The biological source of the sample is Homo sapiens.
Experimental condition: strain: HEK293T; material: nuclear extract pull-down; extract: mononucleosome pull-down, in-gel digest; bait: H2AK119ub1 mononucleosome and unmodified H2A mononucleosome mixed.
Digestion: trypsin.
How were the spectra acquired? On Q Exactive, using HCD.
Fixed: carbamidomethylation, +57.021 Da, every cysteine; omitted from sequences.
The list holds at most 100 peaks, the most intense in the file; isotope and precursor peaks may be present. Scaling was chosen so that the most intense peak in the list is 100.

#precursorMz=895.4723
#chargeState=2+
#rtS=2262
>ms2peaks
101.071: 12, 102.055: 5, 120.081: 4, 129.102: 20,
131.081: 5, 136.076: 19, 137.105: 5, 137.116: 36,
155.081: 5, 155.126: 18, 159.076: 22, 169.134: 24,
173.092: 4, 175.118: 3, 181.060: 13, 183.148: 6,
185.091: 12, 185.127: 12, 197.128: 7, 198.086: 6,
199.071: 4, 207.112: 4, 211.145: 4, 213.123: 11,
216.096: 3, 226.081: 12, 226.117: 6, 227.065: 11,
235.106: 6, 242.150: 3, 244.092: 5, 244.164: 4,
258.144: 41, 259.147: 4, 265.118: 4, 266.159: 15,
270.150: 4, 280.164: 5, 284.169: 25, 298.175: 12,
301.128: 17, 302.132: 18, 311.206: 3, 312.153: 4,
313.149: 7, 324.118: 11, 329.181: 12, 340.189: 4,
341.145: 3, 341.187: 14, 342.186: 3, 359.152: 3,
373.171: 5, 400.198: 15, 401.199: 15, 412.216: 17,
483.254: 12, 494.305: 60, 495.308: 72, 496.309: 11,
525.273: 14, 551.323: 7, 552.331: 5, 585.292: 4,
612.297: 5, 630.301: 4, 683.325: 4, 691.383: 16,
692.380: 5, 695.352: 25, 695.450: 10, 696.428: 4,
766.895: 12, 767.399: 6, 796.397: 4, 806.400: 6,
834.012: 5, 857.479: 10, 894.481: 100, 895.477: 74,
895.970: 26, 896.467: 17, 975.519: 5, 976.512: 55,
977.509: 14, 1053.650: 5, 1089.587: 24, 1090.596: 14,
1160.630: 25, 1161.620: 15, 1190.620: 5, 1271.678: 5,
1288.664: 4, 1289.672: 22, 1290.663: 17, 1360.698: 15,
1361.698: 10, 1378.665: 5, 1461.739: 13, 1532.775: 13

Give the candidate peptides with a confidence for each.
SAVATAEALGLDR(+10)PASDK(+8)
Probability: 0.99

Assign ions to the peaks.
102.06,immonium E
131.08,a(2)
137.12,y(1)-18
155.13,y(1)
159.08,b(2)
242.15,int(AVA)
258.14,b(3)
259.15,b(3) iso1
270.15,y(2)
302.13,int(TAE)
329.18,b(4)
373.17,int(ATAE)
412.22,b(5)-18
483.25,b(6)-18
525.27,y(5)
612.30,b(7)-18
630.30,b(7)
683.33,b(8)-18
691.38,y(6)
692.38,y(6) iso1
766.90,y(15)^2
767.40,y(15)^2 iso1
806.40,y(7)
976.51,y(9)
977.51,y(9) iso1
1089.59,y(10)
1090.60,y(10) iso1
1160.63,y(11)
1271.68,y(12)-18
1289.67,y(12)
1360.70,y(13)
1361.70,y(13) iso1
1461.74,y(14)
1532.78,y(15)

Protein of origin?
BCL-6 corepressor (BCOR, Q6W2J9), residues 158 to 175.